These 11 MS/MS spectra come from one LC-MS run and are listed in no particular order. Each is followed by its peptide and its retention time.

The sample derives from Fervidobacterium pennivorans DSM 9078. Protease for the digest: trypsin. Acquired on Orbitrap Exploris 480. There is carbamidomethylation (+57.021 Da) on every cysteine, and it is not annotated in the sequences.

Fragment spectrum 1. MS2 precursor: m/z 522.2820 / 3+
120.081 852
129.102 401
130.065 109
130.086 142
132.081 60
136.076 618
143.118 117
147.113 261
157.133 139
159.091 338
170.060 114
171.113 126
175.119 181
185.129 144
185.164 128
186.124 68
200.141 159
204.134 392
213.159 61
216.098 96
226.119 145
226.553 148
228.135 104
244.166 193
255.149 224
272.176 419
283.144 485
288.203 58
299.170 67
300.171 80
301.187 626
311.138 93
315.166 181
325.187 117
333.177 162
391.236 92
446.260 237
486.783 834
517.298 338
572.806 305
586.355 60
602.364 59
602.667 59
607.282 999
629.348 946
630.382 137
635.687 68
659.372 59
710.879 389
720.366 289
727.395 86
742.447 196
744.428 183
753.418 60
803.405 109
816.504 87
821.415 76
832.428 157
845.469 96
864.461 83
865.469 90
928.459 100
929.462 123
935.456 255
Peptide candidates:
1. SRFTDITNLALEGK (0.99)
Annotated peaks:
  607.28 b5
  120.08 immonium F
  129.10 y1-H2O
  204.13 y2
  517.30 y5
  720.37 b6
  147.11 y1
  935.46 b8
  446.26 y4
  744.43 y7
  315.17 y3-H2O
  333.18 y3
  130.09 y1-NH3
  630.38 y6
  803.41 b7-H2O
  845.47 y8
  727.40 y7-NH3
  821.42 b7
  186.12 y2-H2O
  299.17 NLA internal
RT: 66.5 min

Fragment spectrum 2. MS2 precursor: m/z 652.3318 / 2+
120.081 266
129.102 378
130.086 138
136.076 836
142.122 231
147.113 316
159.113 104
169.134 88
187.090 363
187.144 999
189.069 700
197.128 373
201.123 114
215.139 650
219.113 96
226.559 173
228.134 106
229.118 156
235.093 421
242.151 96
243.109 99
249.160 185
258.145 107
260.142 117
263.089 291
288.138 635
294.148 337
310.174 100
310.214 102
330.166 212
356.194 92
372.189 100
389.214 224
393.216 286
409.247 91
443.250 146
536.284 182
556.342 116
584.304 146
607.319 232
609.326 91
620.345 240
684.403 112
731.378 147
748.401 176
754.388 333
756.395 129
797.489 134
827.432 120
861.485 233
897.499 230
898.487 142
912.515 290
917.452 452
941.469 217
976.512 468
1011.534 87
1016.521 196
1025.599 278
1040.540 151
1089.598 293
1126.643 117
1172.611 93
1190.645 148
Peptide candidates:
1. MGVVYFAFNQK (0.99)
Annotated peaks:
  136.08 immonium Y
  189.07 b2
  288.14 b3
  917.45 y7
  129.10 y1-H2O
  754.39 y6
  147.11 y1
  120.08 immonium F
  607.32 y5
  389.21 y3
  1016.52 y8
  536.28 y4
  130.09 y1-NH3
  260.14 a3
  258.15 y2-NH3
  372.19 y3-NH3
  1172.61 y10
Further peaks fit a co-eluting peptide: ITLDLQNIVM[Oxidation]K [z=2] - b2 215.14, y2 294.15, y3 393.22, b4 443.25, y5 620.35, y6 748.40, y7 861.49, y8 976.51, y9 1089.60, y10 1190.65
RT: 76.0 min

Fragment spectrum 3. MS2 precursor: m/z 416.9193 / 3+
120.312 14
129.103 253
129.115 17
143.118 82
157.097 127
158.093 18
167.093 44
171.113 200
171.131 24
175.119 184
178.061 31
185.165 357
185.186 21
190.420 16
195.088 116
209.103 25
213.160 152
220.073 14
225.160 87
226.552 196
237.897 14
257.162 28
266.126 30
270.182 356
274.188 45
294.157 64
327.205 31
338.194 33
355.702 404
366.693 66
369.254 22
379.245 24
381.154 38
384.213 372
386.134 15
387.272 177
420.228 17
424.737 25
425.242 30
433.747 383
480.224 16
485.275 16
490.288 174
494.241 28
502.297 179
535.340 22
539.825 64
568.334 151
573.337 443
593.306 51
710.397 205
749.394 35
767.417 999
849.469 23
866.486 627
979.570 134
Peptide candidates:
1. IGVIVGHADIVR (0.99)
Annotated peaks:
  767.42 y7
  866.49 y8
  573.34 y5
  355.70 y6++
  433.75 y8++
  384.21 y7++
  185.17 VI-CO internal
  270.18 b3
  129.10 GV-CO internal
  710.40 y6
  171.11 b2
  175.12 y1
  502.30 y4
  387.27 y3
  490.29 y9++
  213.16 VI internal
  568.33 y11++
  979.57 y9
  157.10 GV internal
  195.09 GH internal
  143.12 a2
  294.16 VGH internal
  539.83 y10++
  274.19 y2
  167.09 GH-CO internal
  381.15 GHAD internal
  266.13 GHA internal
  257.16 y2-NH3
  424.74 y8-H2O++
  209.10 HA internal
  158.09 y1-NH3
  129.12 immonium R
  485.28 y4-NH3
RT: 46.9 min

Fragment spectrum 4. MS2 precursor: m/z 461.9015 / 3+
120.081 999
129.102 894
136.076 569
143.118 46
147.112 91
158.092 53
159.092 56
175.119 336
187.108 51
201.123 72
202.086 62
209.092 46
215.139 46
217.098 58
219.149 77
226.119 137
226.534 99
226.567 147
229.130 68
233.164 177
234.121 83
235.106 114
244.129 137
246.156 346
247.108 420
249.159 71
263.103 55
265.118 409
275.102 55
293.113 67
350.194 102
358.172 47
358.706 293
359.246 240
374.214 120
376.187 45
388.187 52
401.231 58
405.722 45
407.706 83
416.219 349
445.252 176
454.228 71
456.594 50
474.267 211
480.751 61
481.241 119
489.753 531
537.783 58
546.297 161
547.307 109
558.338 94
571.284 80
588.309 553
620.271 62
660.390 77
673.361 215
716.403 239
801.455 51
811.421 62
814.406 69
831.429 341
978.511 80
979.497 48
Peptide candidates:
1. EYLFDKNDIAR (0.99)
Annotated peaks:
  120.08 immonium F
  136.08 immonium Y
  588.31 y5
  489.75 y8++
  265.12 a2
  416.22 y7++
  246.16 y2
  831.43 y7
  175.12 y1
  358.71 y6++
  716.40 y6
  474.27 y4
  546.30 y9++
  244.13 DK internal
  481.24 y8-NH3++
  235.11 FD-CO internal
  350.19 y6-NH3++
  407.71 y7-NH3++
  571.28 y5-NH3
  814.41 y7-NH3
  229.13 y2-NH3
  293.11 b2
  480.75 y8-H2O++
  537.78 y9-NH3++
  263.10 FD internal
  275.10 b2-H2O
  158.09 y1-NH3
  388.19 b3-H2O
  358.17 DKN internal
  376.19 LFD internal
RT: 48.9 min

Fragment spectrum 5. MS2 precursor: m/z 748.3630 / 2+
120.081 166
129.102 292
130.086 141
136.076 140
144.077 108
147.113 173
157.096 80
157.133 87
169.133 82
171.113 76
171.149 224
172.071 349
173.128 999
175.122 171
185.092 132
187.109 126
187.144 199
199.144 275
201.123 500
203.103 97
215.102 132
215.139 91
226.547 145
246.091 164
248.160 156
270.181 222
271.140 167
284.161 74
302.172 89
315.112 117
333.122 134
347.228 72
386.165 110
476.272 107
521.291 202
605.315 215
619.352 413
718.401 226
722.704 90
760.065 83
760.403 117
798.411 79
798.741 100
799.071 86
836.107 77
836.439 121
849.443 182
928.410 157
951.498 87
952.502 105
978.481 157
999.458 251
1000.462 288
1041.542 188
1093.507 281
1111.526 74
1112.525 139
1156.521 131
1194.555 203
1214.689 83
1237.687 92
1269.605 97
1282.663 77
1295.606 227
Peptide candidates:
1. SLTTDEMIEEVTK (0.99)
Annotated peaks:
  173.13 a2
  201.12 b2
  129.10 y1-H2O
  1093.51 y9
  1295.61 y11
  718.40 y6
  605.32 y5
  1194.56 y10
  849.44 y7
  147.11 y1
  978.48 y8
  248.16 y2
  130.09 y1-NH3
  476.27 y4
  302.17 b3
  284.16 b3-H2O
  347.23 y3
RT: 72.0 min

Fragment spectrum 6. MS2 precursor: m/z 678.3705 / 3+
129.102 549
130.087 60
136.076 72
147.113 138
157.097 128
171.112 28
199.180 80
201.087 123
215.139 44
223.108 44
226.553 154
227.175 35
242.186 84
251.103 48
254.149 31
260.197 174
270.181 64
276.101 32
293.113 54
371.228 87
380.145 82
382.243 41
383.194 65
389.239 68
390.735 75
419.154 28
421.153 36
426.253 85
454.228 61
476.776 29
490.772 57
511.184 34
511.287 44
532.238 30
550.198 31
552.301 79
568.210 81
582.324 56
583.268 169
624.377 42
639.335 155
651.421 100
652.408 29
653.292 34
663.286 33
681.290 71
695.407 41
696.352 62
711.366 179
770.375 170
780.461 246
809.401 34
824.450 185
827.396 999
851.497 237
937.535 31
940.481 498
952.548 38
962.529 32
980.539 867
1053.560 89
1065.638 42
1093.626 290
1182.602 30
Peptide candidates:
1. GVIKPGVEAEIIGMSYEIK (0.99)
Annotated peaks:
  827.40 y7
  980.54 b10
  129.10 a2
  940.48 y8
  1093.63 b11
  780.46 b8
  851.50 b9
  260.20 y2
  770.38 y6
  583.27 PGVEAE internal
  639.34 y5
  147.11 y1
  157.10 b2
  201.09 EA internal
  651.42 b7
  1053.56 y9
  371.23 y3-H2O
  426.25 b9++
  242.19 a3
  380.15 SYE internal
  199.18 II-CO internal
  552.30 y4
  390.74 b8++
  136.08 immonium Y
  389.24 y3
  383.19 PGVE internal
  270.18 b3
  454.23 PGVEA internal
  130.09 y1-NH3
  490.77 b10++
  293.11 YE internal
  251.10 SY internal
  223.11 SY-CO internal
  382.24 KPGV internal
  952.55 a10
  227.18 II internal
  511.18 MSYE internal
  962.53 b10-H2O
  276.10 GMS internal
  254.15 PGV internal
  1182.60 y10
  171.11 IG internal
RT: 80.4 min

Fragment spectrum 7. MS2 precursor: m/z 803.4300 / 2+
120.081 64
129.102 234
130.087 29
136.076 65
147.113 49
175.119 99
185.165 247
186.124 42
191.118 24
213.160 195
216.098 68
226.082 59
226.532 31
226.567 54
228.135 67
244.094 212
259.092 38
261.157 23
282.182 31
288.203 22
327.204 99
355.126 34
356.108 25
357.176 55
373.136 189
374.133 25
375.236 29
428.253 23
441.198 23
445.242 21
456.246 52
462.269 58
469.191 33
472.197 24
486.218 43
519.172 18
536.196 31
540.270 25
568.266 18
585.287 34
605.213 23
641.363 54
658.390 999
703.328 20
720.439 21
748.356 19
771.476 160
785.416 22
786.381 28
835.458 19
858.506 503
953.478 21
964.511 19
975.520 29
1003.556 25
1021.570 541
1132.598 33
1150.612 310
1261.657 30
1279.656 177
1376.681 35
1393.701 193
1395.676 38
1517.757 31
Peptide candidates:
1. VLNEEYSIPVSSLR (0.99)
Annotated peaks:
  658.39 y6
  1021.57 y9
  858.51 y8
  1150.61 y10
  185.17 a2
  244.09 NE internal
  213.16 b2
  1393.70 y12
  373.14 NEE internal
  1279.66 y11
  771.48 y7
  175.12 y1
  327.20 b3
  216.10 NE-CO internal
  228.14 LN internal
  136.08 immonium Y
  226.08 NE-H2O internal
  462.27 y4
  357.18 LNE internal
  641.36 y6-NH3
  456.25 b4
  486.22 LNEE internal
  259.09 EE internal
  1376.68 y12-NH3
  585.29 b5
  355.13 NEE-H2O internal
  1132.60 y10-H2O
  536.20 NEEY internal
  375.24 y3
  1003.56 y9-H2O
  428.25 a4
  288.20 y2
  445.24 y4-NH3
  748.36 b6
  568.27 b5-NH3
RT: 68.8 min

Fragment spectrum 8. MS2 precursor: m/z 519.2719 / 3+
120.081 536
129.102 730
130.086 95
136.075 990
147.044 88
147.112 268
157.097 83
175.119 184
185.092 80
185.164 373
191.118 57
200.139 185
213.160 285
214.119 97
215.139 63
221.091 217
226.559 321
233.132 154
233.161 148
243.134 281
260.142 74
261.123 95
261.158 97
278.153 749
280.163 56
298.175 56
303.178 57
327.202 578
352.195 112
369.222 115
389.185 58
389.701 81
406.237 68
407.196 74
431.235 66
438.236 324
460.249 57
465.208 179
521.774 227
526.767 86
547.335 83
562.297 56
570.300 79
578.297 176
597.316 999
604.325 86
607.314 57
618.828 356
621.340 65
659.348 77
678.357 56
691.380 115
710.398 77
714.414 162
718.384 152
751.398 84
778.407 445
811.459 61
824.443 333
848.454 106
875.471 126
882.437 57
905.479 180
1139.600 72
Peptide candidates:
1. YGVPPHGGIAFGLDR (0.99)
Annotated peaks:
  136.08 immonium Y
  120.08 immonium F
  778.41 p++
  618.83 y12++
  521.77 y10++
  221.09 b2
  175.12 y1
  905.48 y9
  848.45 y8
  570.30 y11++
  659.35 y13-H2O++
  1139.60 y11
  431.24 VPPH internal
  460.25 y4
  607.31 y5
  678.36 y6
Further peaks fit a co-eluting peptide: IVNIPMPPR [z=2] - b2 213.16, b3 327.20, y3 369.22, y5 597.32, y6 710.40, y7 824.44
RT: 59.6 min

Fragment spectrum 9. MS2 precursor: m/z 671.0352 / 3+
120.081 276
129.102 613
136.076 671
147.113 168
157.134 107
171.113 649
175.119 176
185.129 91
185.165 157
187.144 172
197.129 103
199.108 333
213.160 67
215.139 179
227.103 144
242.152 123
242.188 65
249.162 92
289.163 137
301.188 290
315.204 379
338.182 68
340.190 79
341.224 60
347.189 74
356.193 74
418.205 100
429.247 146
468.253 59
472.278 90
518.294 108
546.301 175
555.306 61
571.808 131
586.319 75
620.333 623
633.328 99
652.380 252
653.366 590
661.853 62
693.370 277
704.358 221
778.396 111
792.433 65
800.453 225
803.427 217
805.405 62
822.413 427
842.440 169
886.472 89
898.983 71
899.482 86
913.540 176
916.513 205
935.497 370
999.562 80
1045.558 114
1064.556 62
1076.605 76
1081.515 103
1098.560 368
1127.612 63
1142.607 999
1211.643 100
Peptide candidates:
1. LTLKDTQIYLEFKENR (0.99)
Annotated peaks:
  136.08 immonium Y
  822.41 y6
  935.50 y7
  1098.56 y8
  693.37 y5
  120.08 immonium F
  800.45 b7
  215.14 b2
  175.12 y1
  913.54 b8
  546.30 y4
  187.14 a2
  842.44 y13++
  289.16 y2
  778.40 y12++
  197.13 b2-H2O
  1211.64 y9
  418.21 y3
  899.48 y14++ isotope
  1076.61 b9
  347.19 y5++
  898.98 y14++
  338.18 y5-H2O++
  468.25 y7++
Further peaks fit a co-eluting peptide: TPPELVADITER [z=2] - b2 199.11, y4 518.29, y6 704.36, y7 803.43, y8 916.51, y9 1045.56, y10 1142.61
RT: 65.4 min

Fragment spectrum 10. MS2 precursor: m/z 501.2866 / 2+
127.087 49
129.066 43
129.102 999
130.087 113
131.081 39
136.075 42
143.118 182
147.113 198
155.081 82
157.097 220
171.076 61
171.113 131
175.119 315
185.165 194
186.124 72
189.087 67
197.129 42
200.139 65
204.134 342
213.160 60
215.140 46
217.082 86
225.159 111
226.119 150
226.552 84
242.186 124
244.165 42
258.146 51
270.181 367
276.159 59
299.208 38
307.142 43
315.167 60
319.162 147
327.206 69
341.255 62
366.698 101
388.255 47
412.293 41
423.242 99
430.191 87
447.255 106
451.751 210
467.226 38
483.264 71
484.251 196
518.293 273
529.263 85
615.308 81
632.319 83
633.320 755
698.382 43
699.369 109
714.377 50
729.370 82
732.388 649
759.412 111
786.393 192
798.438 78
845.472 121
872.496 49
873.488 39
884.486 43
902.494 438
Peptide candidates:
1. VGLVDAKDGK (0.99)
Annotated peaks:
  129.10 a2
  633.32 y6
  732.39 y7
  902.49 y9
  270.18 b3
  204.13 y2
  518.29 y5
  157.10 b2
  451.75 y9++
  147.11 y1
  185.17 LV-CO internal
  143.12 GL-CO internal
  319.16 y3
  171.11 GL internal
  242.19 a3
  845.47 y8
  130.09 y1-NH3
  447.26 y4
  366.70 y7++
  423.24 y8++
  430.19 DAKD internal
  615.31 y6-H2O
  798.44 b8
  186.12 y2-H2O
  200.14 AK internal
  315.17 DAK internal
  213.16 LV internal
  714.38 y7-H2O
  884.49 y9-H2O
RT: 20.1 min

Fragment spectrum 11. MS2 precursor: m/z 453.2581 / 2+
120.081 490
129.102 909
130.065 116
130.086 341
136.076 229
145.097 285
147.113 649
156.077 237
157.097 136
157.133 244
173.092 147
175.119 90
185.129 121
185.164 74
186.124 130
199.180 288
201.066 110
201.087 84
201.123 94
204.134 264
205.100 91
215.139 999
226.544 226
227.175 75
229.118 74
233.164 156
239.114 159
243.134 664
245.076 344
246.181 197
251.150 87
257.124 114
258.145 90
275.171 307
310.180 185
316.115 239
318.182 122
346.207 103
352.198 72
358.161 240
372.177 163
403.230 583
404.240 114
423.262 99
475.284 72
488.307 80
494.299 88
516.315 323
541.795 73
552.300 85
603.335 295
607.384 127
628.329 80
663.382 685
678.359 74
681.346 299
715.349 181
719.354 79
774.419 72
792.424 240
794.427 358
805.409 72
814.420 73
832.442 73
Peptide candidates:
1. LEFLGAAGK (0.99)
Annotated peaks:
  215.14 a2
  129.10 y1-H2O
  663.38 y7
  243.13 b2
  147.11 y1
  403.23 y5
  120.08 immonium F
  130.09 y1-NH3
  516.32 y6
  275.17 y3
  204.13 y2
  792.42 y8
  186.12 y2-H2O
  318.18 FLG internal
  257.12 GAAG internal
  346.21 y4
  258.15 y3-NH3
  774.42 y8-H2O
RT: 52.9 min